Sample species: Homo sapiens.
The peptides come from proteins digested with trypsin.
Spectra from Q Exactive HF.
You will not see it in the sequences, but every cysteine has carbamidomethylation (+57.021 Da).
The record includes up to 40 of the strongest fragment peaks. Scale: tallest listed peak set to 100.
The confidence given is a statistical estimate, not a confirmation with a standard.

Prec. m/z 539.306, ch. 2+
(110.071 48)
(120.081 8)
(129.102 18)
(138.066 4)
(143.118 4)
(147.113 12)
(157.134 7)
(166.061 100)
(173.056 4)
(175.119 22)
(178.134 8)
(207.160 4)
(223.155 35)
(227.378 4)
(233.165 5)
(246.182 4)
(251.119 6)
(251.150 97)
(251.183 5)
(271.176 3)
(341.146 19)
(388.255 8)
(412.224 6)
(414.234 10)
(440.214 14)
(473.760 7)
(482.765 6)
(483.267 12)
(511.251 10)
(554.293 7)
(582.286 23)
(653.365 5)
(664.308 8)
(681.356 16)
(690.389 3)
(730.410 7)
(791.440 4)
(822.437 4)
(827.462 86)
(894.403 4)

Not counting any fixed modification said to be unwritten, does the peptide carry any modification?
No reportable modification.

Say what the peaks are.
147.113 = y1+ +K, 246.182 = y2+ +V, 388.255 = y4+ +AA, 730.410 = y8+, 827.462 = y9+ +P, 414.234 = y9++, 482.765 = y10++ +H, 251.150 = b2+ +IH, 129.102 = y1-H2O+, 473.760 = y10-H2O++, 223.155 = a2+, 341.146 = internal PGGE, 440.214 = internal PGGEV, 511.251 = internal PGGEVA, 110.071 = Imm-H

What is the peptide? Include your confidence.
IHPGGEVAAVK - firm, 99%

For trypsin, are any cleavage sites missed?
There are none.

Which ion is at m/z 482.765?
m/z 482.765 is identified as y10++, representing the last 10 residues (HPGGEVAAVK), charge 2+.